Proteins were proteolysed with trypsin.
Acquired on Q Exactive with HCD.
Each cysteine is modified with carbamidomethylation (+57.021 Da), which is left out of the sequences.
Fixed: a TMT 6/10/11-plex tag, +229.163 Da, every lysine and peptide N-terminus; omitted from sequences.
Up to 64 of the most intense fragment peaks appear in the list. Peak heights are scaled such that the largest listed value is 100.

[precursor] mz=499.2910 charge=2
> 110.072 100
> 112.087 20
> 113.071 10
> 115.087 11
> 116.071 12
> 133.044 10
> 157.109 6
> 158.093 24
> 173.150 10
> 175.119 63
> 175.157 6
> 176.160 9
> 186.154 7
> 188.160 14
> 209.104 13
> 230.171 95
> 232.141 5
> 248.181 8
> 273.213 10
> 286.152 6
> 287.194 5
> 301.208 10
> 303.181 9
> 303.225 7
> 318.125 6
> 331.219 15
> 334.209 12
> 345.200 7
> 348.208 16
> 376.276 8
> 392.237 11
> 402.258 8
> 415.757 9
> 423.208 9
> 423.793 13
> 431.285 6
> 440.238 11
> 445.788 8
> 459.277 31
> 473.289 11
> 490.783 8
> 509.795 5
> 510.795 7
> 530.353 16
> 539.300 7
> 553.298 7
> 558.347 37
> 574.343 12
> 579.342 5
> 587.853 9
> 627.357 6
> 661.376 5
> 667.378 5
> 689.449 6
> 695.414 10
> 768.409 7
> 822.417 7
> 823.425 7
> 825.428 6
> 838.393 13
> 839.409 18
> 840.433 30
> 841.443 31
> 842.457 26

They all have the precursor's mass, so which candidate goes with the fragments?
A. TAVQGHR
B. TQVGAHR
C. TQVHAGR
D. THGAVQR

TQVHAGR, candidate C. Count the b and y ions that match: 3 for A, 6 for B, 10 for C and 6 for D.

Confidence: 99%
What each peak is:
  175.119 y1
  232.141 y2
  303.181 y3
  440.238 y4
  539.300 y5
  331.219 b1
  459.277 b2
  558.347 b3
  695.414 b4
  348.208 b4++
  157.109 y1-H2O
  158.093 y1-NH3
  286.152 y3-NH3
  423.208 y4-NH3
  303.225 a1
  431.285 a2
  530.353 a3
  490.783 prec-NH3++
  209.104 int. HA
  110.072 imm(H)
  112.087 imm(R-NH3)
  230.171 cleaved tag